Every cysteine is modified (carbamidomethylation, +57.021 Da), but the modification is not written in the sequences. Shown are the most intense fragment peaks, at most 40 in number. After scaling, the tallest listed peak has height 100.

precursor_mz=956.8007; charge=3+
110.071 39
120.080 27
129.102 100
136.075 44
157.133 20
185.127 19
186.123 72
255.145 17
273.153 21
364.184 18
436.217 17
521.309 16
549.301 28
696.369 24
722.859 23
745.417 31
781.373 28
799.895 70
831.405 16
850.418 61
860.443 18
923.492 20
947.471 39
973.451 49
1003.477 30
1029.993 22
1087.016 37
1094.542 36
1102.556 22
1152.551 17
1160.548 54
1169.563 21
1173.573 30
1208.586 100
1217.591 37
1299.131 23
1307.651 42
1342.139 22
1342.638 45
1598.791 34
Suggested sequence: GKSYLFNIMDTPGHVNFSDEVTAGLR
Match probability: 0.99
Modifications: none
Precursor mass error: -3.8 ppm
Share of listed intensity explained: 77%
Backbone bonds with an ion: 16 of 25
Source protein: 116 kDa U5 small nuclear ribonucleoprotein component (EFTUD2, Q15029)
Measured neutral mass: 2867.380 Da
Order not shown by the fragments: G1-K2, M9-D10, P12-G13, E20-R26
Explained peaks:
110.071 → immonium H
120.080 → immonium F
136.075 → immonium Y
186.123 → b2
255.145 → b3-18
273.153 → b3
364.184 → int(SYL)
436.217 → b4
521.309 → a5
549.301 → b5
696.369 → b6
722.859 → y13^2
745.417 → y7
781.373 → b14^2
799.895 → y15^2
850.418 → y16^2
860.443 → y8
923.492 → b8
947.471 → y9
973.451 → y18^2
1029.993 → y19^2
1087.016 → y20^2
1094.542 → y10
1160.548 → y21^2
1169.563 → b10
1208.586 → y11
1307.651 → y12
1342.139 → y24^2
1342.638 → y24^2+i
1598.791 → y15

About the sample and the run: Biological source: Homo sapiens. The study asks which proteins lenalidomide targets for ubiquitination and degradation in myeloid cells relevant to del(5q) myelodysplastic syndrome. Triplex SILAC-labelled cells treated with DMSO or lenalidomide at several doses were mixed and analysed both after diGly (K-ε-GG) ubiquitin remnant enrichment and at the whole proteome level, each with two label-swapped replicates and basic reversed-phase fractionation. Sample conditions: extract: whole proteome; method: triplex SILAC (light/medium/heavy), basic reversed-phase fractionation, Q Exactive; silac mix: light lenalidomide 1 uM, medium lenalidomide 10 uM, heavy DMSO; fraction: 22. The proteins were cleaved with trypsin. MS2 fragmentation method: HCD.